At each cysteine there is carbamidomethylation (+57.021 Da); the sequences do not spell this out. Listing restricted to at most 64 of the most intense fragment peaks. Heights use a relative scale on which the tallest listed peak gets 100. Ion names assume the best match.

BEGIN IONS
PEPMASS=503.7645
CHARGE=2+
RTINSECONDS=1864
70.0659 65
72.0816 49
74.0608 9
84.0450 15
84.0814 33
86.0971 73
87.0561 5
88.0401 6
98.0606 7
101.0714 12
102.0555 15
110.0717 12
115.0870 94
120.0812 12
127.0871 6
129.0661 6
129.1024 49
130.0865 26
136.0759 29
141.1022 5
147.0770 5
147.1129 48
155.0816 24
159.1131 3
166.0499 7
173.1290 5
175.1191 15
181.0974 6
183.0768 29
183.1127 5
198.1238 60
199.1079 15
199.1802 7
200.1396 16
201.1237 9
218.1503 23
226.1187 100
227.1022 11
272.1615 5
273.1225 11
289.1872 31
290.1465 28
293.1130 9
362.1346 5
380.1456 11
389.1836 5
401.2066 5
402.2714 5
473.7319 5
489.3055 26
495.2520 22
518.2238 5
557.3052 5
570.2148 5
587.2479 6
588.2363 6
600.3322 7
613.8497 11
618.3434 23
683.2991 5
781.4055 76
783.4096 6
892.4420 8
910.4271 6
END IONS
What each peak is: 147.1129: y(1), 218.1503: y(2), 289.1872: y(3), 402.2714: y(4), 489.3055: y(5), 618.3434: y(6), 781.4055: y(7), 98.0606: b(1), 226.1187: b(2), 389.1836: b(3), 518.2238: b(4), 129.1024: y(1)-H2O, 130.0865: y(1)-NH3, 200.1396: y(2)-H2O, 201.1237: y(2)-NH3, 272.1615: y(3)-NH3, 600.3322: y(6)-H2O, 892.4420: y(8)-NH3, 587.2479: b(5)-H2O, 588.2363: b(5)-NH3, 70.0659: a(1), 198.1238: a(2), 495.2520: p-NH3++, 293.1130: int. YE, 362.1346: int. YES-H2O, 380.1456: int. YES, 401.2066: int. ESLA, 84.0450: imm E-H2O, 84.0814: imm K-NH3, 86.0971: imm L/I, 101.0714: imm Q, 102.0555: imm E, 136.0759: imm Y
Proposed sequence: [Delta:H(2)C(2)]-AQYESLAAK (prob. 0.45); alternatively [Delta:H(2)C(2)]-AQYESIAAK (prob. 0.45)
I/L variants: identical fragment masses.

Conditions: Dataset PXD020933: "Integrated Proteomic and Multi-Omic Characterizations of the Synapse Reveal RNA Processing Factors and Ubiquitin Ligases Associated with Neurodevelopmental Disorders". The study covers Homo sapiens and Mus musculus. Peptides were produced with trypsin as the protease. Acquisition details: instrument Q Exactive, fragmentation HCD.